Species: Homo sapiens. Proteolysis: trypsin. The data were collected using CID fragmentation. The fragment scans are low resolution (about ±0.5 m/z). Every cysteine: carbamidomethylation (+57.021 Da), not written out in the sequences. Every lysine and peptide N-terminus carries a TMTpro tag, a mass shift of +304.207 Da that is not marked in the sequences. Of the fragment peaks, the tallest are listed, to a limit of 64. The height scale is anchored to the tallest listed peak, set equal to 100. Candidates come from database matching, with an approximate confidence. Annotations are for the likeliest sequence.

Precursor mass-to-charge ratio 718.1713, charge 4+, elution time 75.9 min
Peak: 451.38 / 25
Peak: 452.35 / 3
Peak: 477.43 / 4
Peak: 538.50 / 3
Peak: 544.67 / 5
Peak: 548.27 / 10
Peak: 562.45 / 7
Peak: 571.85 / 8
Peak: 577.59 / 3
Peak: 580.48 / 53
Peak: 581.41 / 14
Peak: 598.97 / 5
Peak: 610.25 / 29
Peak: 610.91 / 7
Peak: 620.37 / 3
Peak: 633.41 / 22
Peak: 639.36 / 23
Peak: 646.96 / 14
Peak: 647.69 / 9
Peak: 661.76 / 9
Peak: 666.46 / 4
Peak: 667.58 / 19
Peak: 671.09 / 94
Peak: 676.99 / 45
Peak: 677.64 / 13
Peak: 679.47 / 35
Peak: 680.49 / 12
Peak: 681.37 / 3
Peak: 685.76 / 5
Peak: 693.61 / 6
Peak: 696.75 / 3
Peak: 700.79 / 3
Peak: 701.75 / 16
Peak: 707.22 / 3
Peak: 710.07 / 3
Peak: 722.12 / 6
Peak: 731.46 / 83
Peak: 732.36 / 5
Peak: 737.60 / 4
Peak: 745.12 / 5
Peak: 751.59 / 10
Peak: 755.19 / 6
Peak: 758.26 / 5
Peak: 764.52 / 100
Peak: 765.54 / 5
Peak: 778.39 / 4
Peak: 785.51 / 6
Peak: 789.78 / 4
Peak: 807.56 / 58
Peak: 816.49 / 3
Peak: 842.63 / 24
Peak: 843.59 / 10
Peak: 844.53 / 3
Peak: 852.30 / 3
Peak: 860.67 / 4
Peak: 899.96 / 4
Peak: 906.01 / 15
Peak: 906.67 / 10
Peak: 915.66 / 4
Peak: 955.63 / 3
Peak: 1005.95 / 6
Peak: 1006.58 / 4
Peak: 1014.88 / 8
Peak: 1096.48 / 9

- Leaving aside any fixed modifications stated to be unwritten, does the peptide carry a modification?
  No modification to report.

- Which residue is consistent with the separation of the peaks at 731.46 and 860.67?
  The separation is 129.21, consistent with glutamate (E) at residue mass 129.04.

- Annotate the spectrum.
  451.38 → y1
452.35 → y1 M+1
548.27 → b9^3
562.45 → y2-H2O
571.85 → b10^3
580.48 → y2
581.41 → y2 M+1
610.25 → b11^3
639.36 → b12^3
646.96 → b6^2
671.09 → y12^3
676.99 → b13^3
679.47 → y3
680.49 → y3 M+1
731.46 → b4
732.36 → b4 M+1
807.56 → b16^3
842.63 → y4
843.59 → y4 M+1
860.67 → b5
955.63 → y5
1014.88 → b13^2
1096.48 → b14^2

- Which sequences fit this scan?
  IITVEKHPDADSLYVEK, high